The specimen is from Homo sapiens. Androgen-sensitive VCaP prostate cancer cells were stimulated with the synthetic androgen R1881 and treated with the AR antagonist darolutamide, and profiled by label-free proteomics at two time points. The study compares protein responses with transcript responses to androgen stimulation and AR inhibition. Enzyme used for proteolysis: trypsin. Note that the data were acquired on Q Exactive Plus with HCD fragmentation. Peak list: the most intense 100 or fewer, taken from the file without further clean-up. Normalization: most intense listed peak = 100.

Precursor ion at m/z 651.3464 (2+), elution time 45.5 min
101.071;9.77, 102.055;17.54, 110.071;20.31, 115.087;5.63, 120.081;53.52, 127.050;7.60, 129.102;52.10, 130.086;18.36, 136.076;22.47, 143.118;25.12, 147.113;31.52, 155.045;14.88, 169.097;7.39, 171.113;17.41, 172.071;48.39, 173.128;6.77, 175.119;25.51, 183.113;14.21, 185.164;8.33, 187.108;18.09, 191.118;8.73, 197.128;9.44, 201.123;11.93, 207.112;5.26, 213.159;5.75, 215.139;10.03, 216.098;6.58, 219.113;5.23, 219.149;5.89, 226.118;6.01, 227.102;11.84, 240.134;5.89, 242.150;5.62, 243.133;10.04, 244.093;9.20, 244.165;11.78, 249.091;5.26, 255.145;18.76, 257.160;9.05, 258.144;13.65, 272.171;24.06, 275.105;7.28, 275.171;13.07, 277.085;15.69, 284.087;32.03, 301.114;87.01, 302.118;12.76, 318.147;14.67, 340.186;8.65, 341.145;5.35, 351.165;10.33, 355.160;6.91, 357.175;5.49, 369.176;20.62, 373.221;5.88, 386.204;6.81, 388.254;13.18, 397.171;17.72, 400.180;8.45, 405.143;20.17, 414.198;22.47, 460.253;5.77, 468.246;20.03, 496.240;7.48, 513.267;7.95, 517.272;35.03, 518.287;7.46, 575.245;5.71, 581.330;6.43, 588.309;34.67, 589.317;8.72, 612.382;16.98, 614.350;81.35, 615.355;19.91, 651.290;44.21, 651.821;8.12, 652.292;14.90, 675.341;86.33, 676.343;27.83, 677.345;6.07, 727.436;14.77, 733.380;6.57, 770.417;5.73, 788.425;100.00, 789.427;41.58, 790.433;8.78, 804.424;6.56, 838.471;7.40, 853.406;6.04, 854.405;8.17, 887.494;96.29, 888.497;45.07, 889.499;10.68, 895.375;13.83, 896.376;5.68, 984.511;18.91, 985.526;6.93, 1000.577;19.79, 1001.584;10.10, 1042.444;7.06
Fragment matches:
147.113  y1 +K
275.171  y2 +Q
388.254  y3 +I
614.350  y5 +PE
727.436  y6 +I
171.113  b2 +AV
318.147  b3 +M[Oxidation]
575.245  b5 +EQ
129.102  y1-H2O
130.086  y1-NH3
257.160  y2-H2O
258.144  y2-NH3
838.471  y7-NH3
143.118  a2
101.071  immonium Q
102.055  immonium E
615.355  y5 M+1
Best hit: AVM[Oxidation]EQIPEIQK
How sure: 90%
Mods: oxidation on M3 | Molecular formula: C56H96N14O19S | Calculated mass: 1300.6697 Da | Precursor error: +6.6 ppm | Bond coverage: 7 of 10 | Protein's organism: Homo sapiens | Neutral mass: 1300.678 Da | Residues the ladder does not order: A1-V2, E4-Q5, P7-E8